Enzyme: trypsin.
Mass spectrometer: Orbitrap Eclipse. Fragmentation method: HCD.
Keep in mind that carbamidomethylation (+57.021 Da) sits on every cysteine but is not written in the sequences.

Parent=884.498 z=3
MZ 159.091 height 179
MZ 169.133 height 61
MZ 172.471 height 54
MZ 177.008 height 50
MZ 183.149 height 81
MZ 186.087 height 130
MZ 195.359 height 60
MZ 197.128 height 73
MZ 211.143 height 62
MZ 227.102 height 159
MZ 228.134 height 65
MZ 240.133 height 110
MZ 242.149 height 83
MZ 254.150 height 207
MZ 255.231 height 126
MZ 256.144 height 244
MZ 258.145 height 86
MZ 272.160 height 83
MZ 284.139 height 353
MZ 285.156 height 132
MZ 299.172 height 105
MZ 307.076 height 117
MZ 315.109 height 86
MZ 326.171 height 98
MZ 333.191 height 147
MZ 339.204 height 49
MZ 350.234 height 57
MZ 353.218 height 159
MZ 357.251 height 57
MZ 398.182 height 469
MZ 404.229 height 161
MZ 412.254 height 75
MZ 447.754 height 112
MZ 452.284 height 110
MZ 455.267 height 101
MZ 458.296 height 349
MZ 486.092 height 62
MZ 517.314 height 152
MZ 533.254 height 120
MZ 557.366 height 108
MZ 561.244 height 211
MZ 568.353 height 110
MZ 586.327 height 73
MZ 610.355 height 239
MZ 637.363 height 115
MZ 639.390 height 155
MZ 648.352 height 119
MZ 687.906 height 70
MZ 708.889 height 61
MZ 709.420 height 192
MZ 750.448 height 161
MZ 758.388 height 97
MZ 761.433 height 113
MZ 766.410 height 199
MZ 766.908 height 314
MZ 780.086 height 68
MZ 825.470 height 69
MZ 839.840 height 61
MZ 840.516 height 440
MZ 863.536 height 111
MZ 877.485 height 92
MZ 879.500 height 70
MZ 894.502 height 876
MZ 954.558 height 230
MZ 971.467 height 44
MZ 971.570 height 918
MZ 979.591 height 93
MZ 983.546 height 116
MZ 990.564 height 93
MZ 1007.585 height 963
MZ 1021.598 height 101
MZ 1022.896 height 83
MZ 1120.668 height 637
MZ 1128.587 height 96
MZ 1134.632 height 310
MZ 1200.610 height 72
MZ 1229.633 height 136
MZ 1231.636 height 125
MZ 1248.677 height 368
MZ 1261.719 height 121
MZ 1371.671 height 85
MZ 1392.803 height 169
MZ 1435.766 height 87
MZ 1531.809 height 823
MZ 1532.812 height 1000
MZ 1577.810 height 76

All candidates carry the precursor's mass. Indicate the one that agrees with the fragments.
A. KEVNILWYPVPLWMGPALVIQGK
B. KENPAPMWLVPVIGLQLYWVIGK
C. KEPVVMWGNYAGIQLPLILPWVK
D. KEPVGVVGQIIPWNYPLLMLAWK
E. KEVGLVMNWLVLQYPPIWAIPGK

Option D, KEPVGVVGQIIPWNYPLLMLAWK. b and y ions matched to peaks: 1 for A, 3 for B, 1 for C, 19 for D and 1 for E.

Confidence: very strong
Annotation: 1532.812 is y12 13C; 1007.585 is b10; 971.570 is y8; 894.502 is b9; 1531.809 is y12; 1120.668 is b11; 398.182 is int(PWN); 1248.677 is y10; 284.139 is int(PW); 766.908 is y12 2+ 13C; 1134.632 is y9; 256.144 is b5 2+; 610.355 is b6; 561.244 is int(PWNY); 254.150 is int(PVG); 766.410 is y12 2+; 709.420 is b7; 159.091 is imm(W); 404.229 is y3; 353.218 is int(PVGV); 227.102 is int(EP); 639.390 is int(PLLMLA); 517.314 is y4; 333.191 is y2; 285.156 is int(VGQ); 186.087 is int(GQ); 648.352 is y5; 761.433 is y6; 447.754 is b9 2+; 240.133 is b2-H2O; 452.284 is int(QIIP); 568.353 is int(PLLML); 299.172 is int(GQI); 455.267 is int(PLLM); 326.171 is int(EPV); 979.591 is a10; 990.564 is b10-NH3; 877.485 is b9-NH3; 258.145 is b2; 242.149 is int(QI); 183.149 is int(IP-CO); 412.254 is int(GQII); 197.128 is int(PV); 879.500 is y14 2+; 211.143 is int(IP); 169.133 is int(PV-CO)
Further peaks fit a co-eluting peptide: GTLIIQFEVIFPEVINPSVVPTLK (3+, m/z 885.18): 272.160 is b3; 458.296 is y4; 557.366 is y5; 840.516 is y8; 954.558 is y9; 1261.719 is b11; 1392.803 is y13